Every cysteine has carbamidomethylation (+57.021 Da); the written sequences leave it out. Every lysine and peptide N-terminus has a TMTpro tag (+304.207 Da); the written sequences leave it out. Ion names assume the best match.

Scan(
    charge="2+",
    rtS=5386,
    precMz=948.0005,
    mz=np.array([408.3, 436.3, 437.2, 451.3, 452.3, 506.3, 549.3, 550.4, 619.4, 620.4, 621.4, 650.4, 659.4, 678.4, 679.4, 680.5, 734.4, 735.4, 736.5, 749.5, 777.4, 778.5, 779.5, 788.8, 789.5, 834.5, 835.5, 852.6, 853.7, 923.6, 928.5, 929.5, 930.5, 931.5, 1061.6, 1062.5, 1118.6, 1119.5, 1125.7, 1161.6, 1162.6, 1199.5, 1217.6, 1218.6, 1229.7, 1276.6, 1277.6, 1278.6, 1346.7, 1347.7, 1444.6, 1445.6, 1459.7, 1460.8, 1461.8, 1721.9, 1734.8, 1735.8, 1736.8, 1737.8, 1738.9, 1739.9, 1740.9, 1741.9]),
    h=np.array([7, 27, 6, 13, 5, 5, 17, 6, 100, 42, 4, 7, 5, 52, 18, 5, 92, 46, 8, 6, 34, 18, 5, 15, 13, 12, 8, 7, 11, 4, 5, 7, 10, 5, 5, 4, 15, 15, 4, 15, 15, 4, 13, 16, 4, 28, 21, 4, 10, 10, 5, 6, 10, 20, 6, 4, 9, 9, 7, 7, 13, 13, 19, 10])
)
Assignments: {"y4": 506.3, "y5 +L": 619.4, "y6 +D": 734.4, "y9 +DPD": 1061.6, "y10 +G": 1118.6, "y11 +V": 1217.6, "y12 +E": 1346.7, "y13 +L": 1459.7, "b1 +M": 436.3, "b2 +L": 549.3, "b3 +E": 678.4, "b4 +V": 777.4, "b5 +G": 834.5, "b8 +DPD": 1161.6, "b9 +D": 1276.6, "b11 +LA": 1460.8, "y8-H2O": 928.5, "y8-NH3": 929.5, "y11-H2O": 1199.5, "a1": 408.3, "a3": 650.4, "a4": 749.5, "b1+i": 437.2, "b2+i": 550.4, "y5+i": 620.4, "b3+i": 679.4, "y6+i": 735.4, "b4+i": 778.5, "b5+i": 835.5, "b9+i": 1277.6, "y12+i": 1347.7, "b11+i": 1461.8}
Peptide matches:
#1 MLEVGDPDDLAFLR | 0.99
Modified residues: only the fixed ones
Formula: C78[13C]7H136N18[15N]2O26S
Share of listed intensity explained: 71%
From protein: Mannosyl-oligosaccharide glucosidase (MOGS, Q13724)
Protein positions: 522-535
Neutral mass: 1893.986 Da

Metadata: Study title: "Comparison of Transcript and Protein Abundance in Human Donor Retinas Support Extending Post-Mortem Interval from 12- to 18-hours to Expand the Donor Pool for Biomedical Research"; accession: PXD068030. Source species: Homo sapiens. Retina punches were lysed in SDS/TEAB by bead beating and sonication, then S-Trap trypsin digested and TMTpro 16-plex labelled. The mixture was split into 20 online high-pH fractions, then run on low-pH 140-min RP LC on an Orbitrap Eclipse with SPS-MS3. Experimental condition: material: retina (macular punch inferior to fovea); mixed in multiplex: post-mortem interval 12 h and 18 h, 7 donors; fraction: high pH fraction 23% acetonitrile. Enzymatic digestion was performed using trypsin. Instrument = Orbitrap Eclipse; fragmentation = CID. Fragments were measured at unit resolution, so match them within 0.5 m/z.